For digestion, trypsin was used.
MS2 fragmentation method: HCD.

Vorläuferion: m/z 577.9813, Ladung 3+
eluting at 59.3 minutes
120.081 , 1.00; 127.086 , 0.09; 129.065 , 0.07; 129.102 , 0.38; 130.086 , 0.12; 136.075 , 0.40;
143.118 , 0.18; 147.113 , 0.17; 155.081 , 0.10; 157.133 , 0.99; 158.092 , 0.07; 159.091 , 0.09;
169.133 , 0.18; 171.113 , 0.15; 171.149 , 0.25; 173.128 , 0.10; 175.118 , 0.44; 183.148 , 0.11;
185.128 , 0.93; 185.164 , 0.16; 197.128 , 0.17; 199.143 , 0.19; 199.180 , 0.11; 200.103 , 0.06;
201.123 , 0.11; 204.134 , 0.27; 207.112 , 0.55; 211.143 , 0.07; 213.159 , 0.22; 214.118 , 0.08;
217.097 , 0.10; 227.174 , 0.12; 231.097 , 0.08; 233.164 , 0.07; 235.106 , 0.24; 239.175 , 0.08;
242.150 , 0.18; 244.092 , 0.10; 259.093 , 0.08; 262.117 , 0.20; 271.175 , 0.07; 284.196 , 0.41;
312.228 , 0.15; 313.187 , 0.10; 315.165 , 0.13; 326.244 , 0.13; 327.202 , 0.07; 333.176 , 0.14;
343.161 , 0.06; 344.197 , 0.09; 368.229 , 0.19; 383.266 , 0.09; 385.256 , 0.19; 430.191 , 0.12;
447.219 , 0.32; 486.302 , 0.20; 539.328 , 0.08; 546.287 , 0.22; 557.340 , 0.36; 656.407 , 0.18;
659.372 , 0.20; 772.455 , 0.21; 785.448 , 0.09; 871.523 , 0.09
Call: SFLQAVATEEVATPLR (confidence 0.90)
Formula: C77H126N20O25 | Error: +1.0 ppm | Backbone bonds with an ion: 7 of 15 | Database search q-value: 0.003 | Neutral mass: 1730.922 Da
Marked peaks: 120.081 = imm F | 158.092 = y1-NH3 | 175.118 = y1 | 207.112 = a2 | 217.097 = b2-H2O | 235.106 = b2 | 242.150 = AVA internal | 271.175 = y2-NH3 | 313.187 = LQA internal | 368.229 = y3-NH3 | 385.256 = y3 | 486.302 = y4 | 539.328 = y5-H2O | 557.340 = y5 | 656.407 = y6 | 785.448 = y7
Probable second peptide in the scan: AIVVLLVNEGK/2 at m/z 577.86, with 147.113 = y1 | 185.128 = b2 | 204.134 = y2 | 284.196 = b3 | 333.176 = y3 | 383.266 = b4 | 447.219 = y4 | 546.287 = y5 | 659.372 = y6 | 772.455 = y7 | 871.523 = y8